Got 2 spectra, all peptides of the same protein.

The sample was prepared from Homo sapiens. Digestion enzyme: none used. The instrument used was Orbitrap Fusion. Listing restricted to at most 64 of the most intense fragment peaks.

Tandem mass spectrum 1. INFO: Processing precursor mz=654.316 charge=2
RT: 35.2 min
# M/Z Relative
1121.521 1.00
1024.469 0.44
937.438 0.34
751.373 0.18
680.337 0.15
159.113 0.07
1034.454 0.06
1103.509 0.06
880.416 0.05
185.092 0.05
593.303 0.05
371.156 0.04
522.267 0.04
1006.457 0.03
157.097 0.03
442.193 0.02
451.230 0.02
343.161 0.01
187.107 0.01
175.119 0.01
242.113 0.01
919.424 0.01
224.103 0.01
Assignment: SVPSGEASAAFER
Confidence: near certain, 99%
Explained peaks: 157.097: int. PS-CO; 159.113: a2; 175.119: y1; 185.092: int. PS; 187.107: b2; 224.103: int. PSG-H2O; 242.113: int. PSG; 371.156: int. PSGE; 442.193: int. PSGEA; 451.230: y3; 522.267: y4; 593.303: y5; 680.337: y6; 751.373: y7; 880.416: y8; 919.424: y9-H2O; 937.438: y9; 1006.457: y10-H2O; 1024.469: y10; 1103.509: y11-H2O; 1121.521: y11

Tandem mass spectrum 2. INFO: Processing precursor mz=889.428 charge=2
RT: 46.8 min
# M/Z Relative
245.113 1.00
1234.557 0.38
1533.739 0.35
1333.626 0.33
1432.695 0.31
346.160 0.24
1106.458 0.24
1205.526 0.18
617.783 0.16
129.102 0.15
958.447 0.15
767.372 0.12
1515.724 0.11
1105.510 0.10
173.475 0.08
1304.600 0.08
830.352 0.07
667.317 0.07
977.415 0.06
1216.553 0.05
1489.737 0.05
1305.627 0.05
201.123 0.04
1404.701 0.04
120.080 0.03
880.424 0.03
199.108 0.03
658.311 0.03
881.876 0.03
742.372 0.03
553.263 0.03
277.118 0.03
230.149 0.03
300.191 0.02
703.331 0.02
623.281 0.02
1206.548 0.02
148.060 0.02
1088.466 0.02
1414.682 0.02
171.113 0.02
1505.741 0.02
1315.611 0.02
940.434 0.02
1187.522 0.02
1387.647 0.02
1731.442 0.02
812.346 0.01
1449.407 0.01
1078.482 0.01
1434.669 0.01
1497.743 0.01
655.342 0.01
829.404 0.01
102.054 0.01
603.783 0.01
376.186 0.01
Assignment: KPPSSGTSSEFEVVTPE
Confidence: near certain, 99%
Explained peaks: 102.054: imm E; 120.080: imm F; 148.060: y1; 171.113: int. TP-CO; 199.108: int. TP; 201.123: int. VT; 245.113: y2; 277.118: int. EF; 300.191: int. VVT; 346.160: y3; 376.186: int. FEV; 553.263: b11(2+); 617.783: b12(2+); 655.342: b7; 658.311: b13-H2O(2+); 667.317: b13(2+); 742.372: b8; 767.372: b15(2+); 829.404: b9; 880.424: prec-H2O(2+); 940.434: b10-H2O; 958.447: b10; 1105.510: b11; 1206.548: y11-H2O; 1216.553: b12-H2O; 1234.557: b12; 1305.627: a13; 1315.611: b13-H2O; 1333.626: b13; 1404.701: a14; 1414.682: b14-H2O; 1432.695: b14; 1505.741: a15; 1515.724: b15-H2O; 1533.739: b15

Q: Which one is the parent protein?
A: TNFAIP3-interacting protein 1 (TNIP1, Q15025).

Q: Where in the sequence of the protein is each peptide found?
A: SVPSGEASAAFER (15-27), KPPSSGTSSEFEVVTPE (115-131).

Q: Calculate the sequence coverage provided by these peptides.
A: 5% of the protein: 30 of 636 residues.